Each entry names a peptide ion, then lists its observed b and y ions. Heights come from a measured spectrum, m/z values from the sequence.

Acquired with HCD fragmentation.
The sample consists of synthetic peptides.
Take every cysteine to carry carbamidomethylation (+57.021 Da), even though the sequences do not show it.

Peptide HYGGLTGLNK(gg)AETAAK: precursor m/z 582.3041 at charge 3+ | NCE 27
(590.314 100) "y6"
(686.326 54) "b7"
(799.410 44) "b8"
(946.495 41) "y8"
(473.751 34) "y8++"
(519.277 33) "y5"
(301.130 30) "b2"
(832.452 28) "y7"
(390.235 22) "y4"
(722.891 22) "y14++"
(804.423 22) "y15++"
(416.730 21) "y7++"
(578.299 20) "b10++"
(913.453 19) "b9"
(528.257 18) "b5"
(629.304 18) "b6"
(147.113 16) "y1"
(218.150 13) "y2"
(289.187 12) "y3"
(558.804 9) "y10++"
(609.328 9) "y11++"
(530.293 8) "y9++"
(764.381 7) "b14++"
(665.870 6) "y12++"
(1116.601 6) "y10"
(678.339 5) "b12++"
(694.381 5) "y13++"
(343.666 4) "b7++"
(400.208 4) "b8++"
(1059.579 4) "y9"
(1217.648 4) "y11"
(315.156 3) "b6++"
(415.172 3) "b4"
(613.817 3) "b11++"

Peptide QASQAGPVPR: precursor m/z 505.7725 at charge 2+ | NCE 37
(525.314 100) "y5"
(596.352 92) "y6"
(811.442 82) "y8"
(272.172 55) "y2"
(468.293 35) "y4"
(287.135 24) "b3"
(724.410 22) "y7"
(200.103 19) "b2"
(882.479 18) "y9"
(175.119 12) "y1"
(263.161 3) "y5++"
(371.240 3) "y3"
(415.194 1) "b4"
(836.426 1) "b9"

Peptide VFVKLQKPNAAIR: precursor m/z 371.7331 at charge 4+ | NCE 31
(641.373 100) "y6"
(569.856 75) "y10++"
(505.809 45) "y9++"
(380.240 41) "y10+++"
(385.238 23) "y7++"
(462.286 23) "y12+++"
(769.468 23) "y7"
(175.119 16) "y1"
(321.190 16) "y6++"
(413.263 14) "y11+++"
(544.320 14) "y5"
(430.277 13) "y4"
(247.144 11) "b2"
(897.526 11) "y8"
(359.240 10) "y3"
(449.267 10) "y8++"
(619.391 8) "y11++"
(288.203 6) "y2"
(1010.611 5) "y9"
(257.161 3) "y7+++"